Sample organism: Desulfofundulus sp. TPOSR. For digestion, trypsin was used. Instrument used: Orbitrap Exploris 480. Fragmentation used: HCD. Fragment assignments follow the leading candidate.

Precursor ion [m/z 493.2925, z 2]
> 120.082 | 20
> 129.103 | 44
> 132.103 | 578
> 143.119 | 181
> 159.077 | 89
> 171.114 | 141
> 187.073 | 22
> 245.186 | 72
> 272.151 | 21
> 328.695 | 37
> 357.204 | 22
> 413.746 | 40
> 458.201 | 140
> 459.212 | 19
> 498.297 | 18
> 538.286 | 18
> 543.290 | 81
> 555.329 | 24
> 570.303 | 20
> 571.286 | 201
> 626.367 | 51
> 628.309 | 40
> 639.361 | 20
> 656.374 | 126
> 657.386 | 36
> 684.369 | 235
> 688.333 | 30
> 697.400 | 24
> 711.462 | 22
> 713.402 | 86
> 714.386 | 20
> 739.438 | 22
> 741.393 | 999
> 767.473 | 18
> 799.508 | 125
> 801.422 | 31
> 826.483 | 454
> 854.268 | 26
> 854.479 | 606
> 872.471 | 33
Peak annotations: 132.103 = y1, 245.186 = y2, 799.508 = y7, 187.073 = b2, 458.201 = b4, 571.286 = b5, 684.369 = b6, 741.393 = b7, 854.479 = b8, 159.077 = a2, 543.290 = a5, 656.374 = a6, 713.402 = a7, 826.483 = a8, 143.119 = internal IG-CO, 171.114 = internal IG
Best hit: DADRIIGLL (very strong, 99%)
Modified residues: none; Molecular formula: C43H76N12O14; Calculated mass: 984.5604 Da; Precursor error: +10.2 ppm; Matched intensity: 86%; Bond coverage: 6 of 8; From protein: Septum site-determining protein MinD (SAMN02745219_01489, A0A1M6FJB3); Position in protein: 151-159; Neutral mass: 984.570 Da; Peptide ends: one end was not made by the enzyme; Order taken from the database: D1-A2, D3-R4